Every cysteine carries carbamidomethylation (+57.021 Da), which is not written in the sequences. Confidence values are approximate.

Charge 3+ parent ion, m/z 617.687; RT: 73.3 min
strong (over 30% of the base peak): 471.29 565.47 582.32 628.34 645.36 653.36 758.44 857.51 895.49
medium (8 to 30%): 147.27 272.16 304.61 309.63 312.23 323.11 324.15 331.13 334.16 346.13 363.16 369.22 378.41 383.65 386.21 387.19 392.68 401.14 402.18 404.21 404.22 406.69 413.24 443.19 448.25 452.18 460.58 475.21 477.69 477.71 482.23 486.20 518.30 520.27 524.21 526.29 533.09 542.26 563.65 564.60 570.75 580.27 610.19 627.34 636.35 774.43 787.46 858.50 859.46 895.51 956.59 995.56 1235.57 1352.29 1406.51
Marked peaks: 404.22 = y3 +QEK, 645.36 = y5 +QL, 758.44 = y6 +I, 857.51 = y7 +V, 956.59 = y8 +V, 582.32 = b6, 653.36 = b7 +A, 895.49 = b9 +LE, 386.21 = y3-H2O, 387.19 = y3-NH3, 627.34 = y5-H2O, 628.34 = y5-NH3, 413.24 = internal ALEV
Shortlist:
1. PVSLGQALEVVIQLQEK | high, 90%
Modified residues: none | Formula: C83H143N21O26 | Intensity explained: 36% | Bonds covered: 7 of 16 | Source protein: Lysine-specific histone demethylase 1A (KDM1A, O60341) | Residues: 405-421 | Residues the ladder does not order: P1-Q6, L8-E9, Q13-L14, Q15-K17

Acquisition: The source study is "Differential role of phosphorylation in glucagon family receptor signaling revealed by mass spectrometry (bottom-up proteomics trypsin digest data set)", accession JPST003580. Sampled organism(s): Homo sapiens. The sample: strain: FreeStyle 293-F; material: cells; treatment: biotinylated GCGR antagonist; dose: 1 µM; time: 10 min. The protease here was trypsin.